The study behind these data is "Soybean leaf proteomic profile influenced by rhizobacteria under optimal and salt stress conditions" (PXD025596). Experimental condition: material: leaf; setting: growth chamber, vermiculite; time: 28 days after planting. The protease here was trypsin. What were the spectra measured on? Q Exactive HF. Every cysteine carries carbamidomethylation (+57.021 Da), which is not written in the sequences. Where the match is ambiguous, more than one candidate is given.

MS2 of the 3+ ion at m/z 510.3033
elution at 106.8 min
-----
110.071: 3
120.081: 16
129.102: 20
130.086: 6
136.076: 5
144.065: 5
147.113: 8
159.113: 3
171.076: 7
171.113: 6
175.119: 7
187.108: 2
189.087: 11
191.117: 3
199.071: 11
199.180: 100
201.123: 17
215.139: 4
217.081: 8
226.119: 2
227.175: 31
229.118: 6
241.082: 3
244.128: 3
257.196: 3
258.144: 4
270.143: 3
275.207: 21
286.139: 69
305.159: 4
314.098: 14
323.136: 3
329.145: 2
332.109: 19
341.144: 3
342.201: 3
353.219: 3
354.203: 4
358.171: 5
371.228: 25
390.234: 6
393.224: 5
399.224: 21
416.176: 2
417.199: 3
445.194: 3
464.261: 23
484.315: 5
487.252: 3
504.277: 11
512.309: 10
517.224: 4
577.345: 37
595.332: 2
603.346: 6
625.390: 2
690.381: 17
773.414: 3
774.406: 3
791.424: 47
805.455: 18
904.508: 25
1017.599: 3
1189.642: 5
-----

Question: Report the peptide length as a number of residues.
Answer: 14 residues long.

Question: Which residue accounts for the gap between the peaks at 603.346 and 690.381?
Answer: Between the peaks lies a gap of 87.035, matching serine (S), for which the residue mass is 87.032.

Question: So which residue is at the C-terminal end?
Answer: Lysine (K)

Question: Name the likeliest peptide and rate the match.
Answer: LILGDIITSVNDKK
Certainty: 99%

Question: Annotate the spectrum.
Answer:
129.10,y1-H2O
130.09,y1-NH3
147.11,y1
171.08,int(TS-H2O)
171.11,int(LG)
187.11,y3-NH3++
189.09,int(TS)
199.18,a2
201.12,int(DI-CO)
215.14,int(IT)
227.18,b2
229.12,int(DI)
244.13,y4-NH3++
257.20,y2-H2O
275.21,y2
286.14,int(LGD)
329.15,int(VND)
342.20,int(DII)
358.17,int(NDK)
390.23,y3
399.22,int(ILGD)
416.18,int(SVND)
484.32,a5
487.25,y4-NH3
504.28,y4
512.31,b5
603.35,y5
625.39,b6
690.38,y6
773.41,y7-H2O
791.42,y7
904.51,y8
1017.60,y9
1189.64,y11
Further peaks fit a co-eluting peptide: DTDILAAFR (2+, m/z 511.27): y1 175.12, b2 217.08, b3 332.11, y3 393.22, b4 445.19, y4 464.26, y5 577.35, y7 805.46